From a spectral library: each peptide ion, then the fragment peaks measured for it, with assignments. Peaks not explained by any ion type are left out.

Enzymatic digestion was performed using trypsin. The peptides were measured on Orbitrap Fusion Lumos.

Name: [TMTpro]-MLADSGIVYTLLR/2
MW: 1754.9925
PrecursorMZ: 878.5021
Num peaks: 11
175.1185 24 y1
305.2145 16 whole tag
436.2533 50 b1
502.2927 17 y9-18^2
549.3314 22 b2
735.3970 34 b4
1021.6042 100 y9
1091.6075 18 b8
1136.6219 32 y10
1207.6676 24 y11
1320.7501 39 y12
Match confidence: 99%

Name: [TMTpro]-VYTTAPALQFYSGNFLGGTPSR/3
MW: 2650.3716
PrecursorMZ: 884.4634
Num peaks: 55
120.0805 5 F immonium
136.0754 5 Y immonium
141.1019 7 internal-AP-28
169.0967 20 internal-AP
175.1188 5 y1
240.1334 3 internal-APA
242.1493 6 internal-LQ
248.1385 4 internal-QF-28
276.1331 3 internal-QF
282.1805 13 internal-PAL
283.1437 4 internal-FY-28
311.1386 2 internal-FY
342.1762 9 y3-17
359.2028 29 y3
376.2859 4 a1
404.2820 24 b1
410.2387 24 internal-PALQ
460.2511 5 y4
517.2715 8 y5
557.3105 3 internal-PALQF
567.3449 13 b2
574.2928 31 y6
650.3799 5 b3-18
668.3924 14 b3
687.3771 17 y7
741.4459 3 a4
751.4287 25 b4-18
769.4396 33 b4
812.4808 8 a5
822.4663 25 b5-18
834.4452 9 y8
840.4766 100 b5
931.4564 1 y9-17
937.5287 1 b6
948.4863 8 y9
980.5746 3 a7
988.4885 2 y10-17
1005.5082 24 y10
1008.5661 34 b7
1074.5323 3 y11-18
1075.5204 4 y11-17
1092.5411 39 y11
1121.6498 12 b8
1237.5999 3 y12-18
1249.7067 6 b9
1255.6041 33 y12
1384.6566 2 y13-18
1385.6600 3 y13-18 isotope
1396.7758 2 b10
1402.6714 24 y13
1512.7173 2 y14-18
1513.7140 6 y14-17
1530.7314 9 y14
1531.7303 10 y14 isotope
1643.8087 2 y15
Match confidence: 99%

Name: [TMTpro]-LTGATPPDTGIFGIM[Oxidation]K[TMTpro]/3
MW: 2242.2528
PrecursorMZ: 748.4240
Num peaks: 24
267.6832 13 y2-64^2
299.6821 19 y2^2
305.2152 31 whole tag
310.1404 31 internal-PPD
390.3049 8 a1
411.1872 21 internal-TPPD
418.2994 31 b1
451.3203 100 y1
458.2680 12 y5^2
458.7722 13 y5^2 isotope
468.2097 31 internal-PPDTG
534.3577 48 y2-64
576.3697 25 b3
581.2928 16 internal-PPDTGI
598.3547 77 y2
647.4005 67 b4
694.4118 11 y3-17
704.4687 46 y4-64
730.4430 41 b5-18
768.4622 57 y4
851.5355 31 y5-64
915.5375 23 y5
1057.5834 17 b8
1215.6672 21 b10
Match confidence: 99%